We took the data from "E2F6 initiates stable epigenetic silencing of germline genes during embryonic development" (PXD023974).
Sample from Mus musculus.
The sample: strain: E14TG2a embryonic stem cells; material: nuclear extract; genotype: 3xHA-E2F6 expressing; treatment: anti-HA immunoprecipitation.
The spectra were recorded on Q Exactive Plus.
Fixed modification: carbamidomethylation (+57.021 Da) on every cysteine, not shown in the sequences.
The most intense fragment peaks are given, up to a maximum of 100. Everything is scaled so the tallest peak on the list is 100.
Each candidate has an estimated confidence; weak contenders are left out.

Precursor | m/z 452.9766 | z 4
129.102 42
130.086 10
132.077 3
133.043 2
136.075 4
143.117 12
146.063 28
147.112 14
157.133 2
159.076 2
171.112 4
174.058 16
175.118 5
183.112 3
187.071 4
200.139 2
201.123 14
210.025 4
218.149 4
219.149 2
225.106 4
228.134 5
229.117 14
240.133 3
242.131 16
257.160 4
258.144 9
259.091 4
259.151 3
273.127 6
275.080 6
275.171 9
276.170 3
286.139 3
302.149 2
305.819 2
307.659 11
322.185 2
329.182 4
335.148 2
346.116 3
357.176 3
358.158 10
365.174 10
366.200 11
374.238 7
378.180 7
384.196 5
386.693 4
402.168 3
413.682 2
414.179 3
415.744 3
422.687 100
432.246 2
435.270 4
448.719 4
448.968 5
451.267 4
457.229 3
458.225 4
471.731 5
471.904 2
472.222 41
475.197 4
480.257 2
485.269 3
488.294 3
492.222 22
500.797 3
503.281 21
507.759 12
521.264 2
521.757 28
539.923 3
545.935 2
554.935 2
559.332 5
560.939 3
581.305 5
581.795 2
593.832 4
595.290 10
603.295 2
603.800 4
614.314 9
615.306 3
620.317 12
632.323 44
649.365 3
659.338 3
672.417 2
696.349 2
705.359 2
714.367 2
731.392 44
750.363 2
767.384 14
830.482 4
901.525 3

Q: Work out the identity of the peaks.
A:
| m/z | ion |
|---|---|
| 147.112 | y1 |
| 218.149 | y2 |
| 378.180 | y3 |
| 492.222 | y4 |
| 620.317 | y5 |
| 767.384 | y6 |
| 384.196 | y6++ |
| 614.314 | b4 |
| 307.659 | b4++ |
| 365.174 | b5++ |
| 422.687 | b6++ |
| 472.222 | b7++ |
| 521.757 | b8++ |
| 595.290 | b9++ |
| 659.338 | b10++ |
| 554.935 | b13+++ |
| 129.102 | y1-H2O |
| 130.086 | y1-NH3 |
| 200.139 | y2-H2O |
| 201.123 | y2-NH3 |
| 475.197 | y4-NH3 |
| 603.295 | y5-NH3 |
| 302.149 | y5-NH3++ |
| 750.363 | y6-NH3 |
| 413.682 | b6-H2O++ |
| 448.719 | p-NH3++++ |
| 275.080 | internal NC |
| 276.170 | internal FK |
| 346.116 | internal NCA |
| 133.043 | immonium C(cam) |
| 448.968 | p-NH3++++ isotope |

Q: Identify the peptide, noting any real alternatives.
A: RRWDDDVVFKNCAK [firm, 99%]

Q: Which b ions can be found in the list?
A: b4, b5, b6, b7, b8, b9, b10 and b13.

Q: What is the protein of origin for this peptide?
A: Spliceosome-associated protein CWC15 homolog (Cwc15, Q9JHS9), residues 186 to 199.

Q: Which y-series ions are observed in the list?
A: y1, y2, y3, y4, y5 and y6.